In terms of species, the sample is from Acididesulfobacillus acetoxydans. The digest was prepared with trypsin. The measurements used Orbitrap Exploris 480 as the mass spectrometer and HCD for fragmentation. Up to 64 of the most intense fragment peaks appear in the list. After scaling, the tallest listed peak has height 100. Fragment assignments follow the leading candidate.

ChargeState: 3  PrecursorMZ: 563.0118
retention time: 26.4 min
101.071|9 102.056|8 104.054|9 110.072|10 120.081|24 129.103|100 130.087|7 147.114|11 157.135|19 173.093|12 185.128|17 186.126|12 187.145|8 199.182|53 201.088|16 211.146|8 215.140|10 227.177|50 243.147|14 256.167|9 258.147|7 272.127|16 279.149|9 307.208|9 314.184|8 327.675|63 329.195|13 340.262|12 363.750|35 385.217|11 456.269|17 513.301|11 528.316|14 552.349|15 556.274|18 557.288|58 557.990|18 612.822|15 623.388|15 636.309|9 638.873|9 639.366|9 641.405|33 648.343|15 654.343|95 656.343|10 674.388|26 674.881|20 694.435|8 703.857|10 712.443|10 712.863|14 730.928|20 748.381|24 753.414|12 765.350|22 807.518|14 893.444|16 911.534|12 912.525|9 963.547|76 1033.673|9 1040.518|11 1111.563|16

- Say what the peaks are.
  104.05 Imm-M, 157.14 LA-CO internal, 185.13 LA internal, 186.13 GK internal, 199.18 a2, 211.15 PI internal, 227.18 b2, 243.15 GGK internal, 256.17 LAA internal, 279.15 y5²⁺, 314.18 AGGK internal, 327.68 y6²⁺, 329.20 y3, 340.26 b3, 557.29 y5, 638.87 y13²⁺, 654.34 y6, 674.39 y14²⁺, 730.93 y15²⁺, 753.41 y7, 963.55 y9, 1033.67 b11

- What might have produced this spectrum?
    LLLAAGGKPIVPPMPGR (0.99)
Another precursor seems to contribute: IKKEAAIAEAIAFKETEMQK (4+, m/z 563.06): 147.11 y1, 636.31 y5, 641.41 b6, 765.35 y6, 893.44 y7, 1040.52 y8